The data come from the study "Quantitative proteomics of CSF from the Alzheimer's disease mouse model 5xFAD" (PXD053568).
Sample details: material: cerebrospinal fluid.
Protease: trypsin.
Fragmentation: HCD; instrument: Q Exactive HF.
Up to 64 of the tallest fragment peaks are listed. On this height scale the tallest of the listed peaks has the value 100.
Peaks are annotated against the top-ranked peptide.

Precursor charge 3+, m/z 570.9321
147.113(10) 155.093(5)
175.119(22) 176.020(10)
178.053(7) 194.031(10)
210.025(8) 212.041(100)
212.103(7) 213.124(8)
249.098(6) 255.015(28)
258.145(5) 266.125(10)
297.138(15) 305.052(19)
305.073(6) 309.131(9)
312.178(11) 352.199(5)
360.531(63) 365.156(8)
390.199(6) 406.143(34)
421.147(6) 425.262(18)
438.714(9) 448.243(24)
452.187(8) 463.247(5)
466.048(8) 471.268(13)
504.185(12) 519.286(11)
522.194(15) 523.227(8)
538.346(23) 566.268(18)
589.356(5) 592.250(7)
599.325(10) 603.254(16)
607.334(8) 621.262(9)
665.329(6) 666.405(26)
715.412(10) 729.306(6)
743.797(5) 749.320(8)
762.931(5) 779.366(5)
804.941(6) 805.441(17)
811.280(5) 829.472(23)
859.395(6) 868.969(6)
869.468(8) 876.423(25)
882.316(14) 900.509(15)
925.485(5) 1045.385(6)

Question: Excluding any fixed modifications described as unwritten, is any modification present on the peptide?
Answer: Yes, this peptide has trioxidation on C6.

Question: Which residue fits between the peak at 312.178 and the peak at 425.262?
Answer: They sit 113.084 apart, and that matches leucine or isoleucine (L/I) (residue mass 113.084).

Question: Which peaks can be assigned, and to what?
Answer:
- 175.119: y1
- 312.178: y2
- 425.262: y3
- 538.346: y4
- 666.405: y5
- 829.472: y6
- 900.509: y7
- 519.286: y8^2
- 266.125: b2
- 452.187: b4
- 523.227: b5
- 811.280: b7
- 406.143: b7^2
- 882.316: b8
- 1045.385: b9
- 249.098: b2-17

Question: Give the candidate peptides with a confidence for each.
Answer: HQADAC[+47.9847]HAYQIIHR, fairly high

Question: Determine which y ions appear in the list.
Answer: y1, y2, y3, y4, y5, y6, y7 and y8.

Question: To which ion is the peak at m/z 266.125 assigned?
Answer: The peak at m/z 266.125 is assigned to b2, which represents the first 2 residues (HQ), charge 1+.

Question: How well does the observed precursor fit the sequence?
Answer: The calculated value is m/z 570.9304, and the resulting error is +3.1 ppm.

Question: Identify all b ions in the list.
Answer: b2, b4, b5, b7, b8 and b9.